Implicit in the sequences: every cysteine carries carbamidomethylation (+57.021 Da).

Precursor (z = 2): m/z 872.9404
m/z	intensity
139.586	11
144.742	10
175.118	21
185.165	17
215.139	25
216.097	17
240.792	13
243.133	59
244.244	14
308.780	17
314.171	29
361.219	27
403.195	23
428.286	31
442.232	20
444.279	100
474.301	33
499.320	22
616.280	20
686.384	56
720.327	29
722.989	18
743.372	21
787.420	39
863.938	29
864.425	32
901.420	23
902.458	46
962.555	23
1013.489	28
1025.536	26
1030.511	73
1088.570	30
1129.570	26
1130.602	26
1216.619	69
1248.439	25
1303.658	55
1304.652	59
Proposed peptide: LEAQSSVQDTPDIVSR (near certain)
Modified residues: none; Elemental formula: C72H121N21O29; Precursor mass error: +1.3 ppm; Intensity explained: 61%; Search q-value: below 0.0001
Peak assignments: y9 1030.511, y11 1216.619, b2 243.133, y12 isotope 1304.652, y6 686.384, y12 1303.658, y8 902.458, y7 787.420, y4 474.301, parent-NH3++ 864.425, parent-H2O++ 863.938, b3 314.171, y9-NH3 1013.489, y3 361.219, y10 1129.570, a2 215.139, y14-NH3++ 743.372, y1 175.118, b4 442.232, internal-QS 216.097

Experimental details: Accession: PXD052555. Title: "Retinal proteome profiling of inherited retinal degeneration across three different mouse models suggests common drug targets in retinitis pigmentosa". This sample is of Mus musculus origin. Cleavage enzyme: trypsin. Instrument and fragmentation method: Q Exactive, HCD.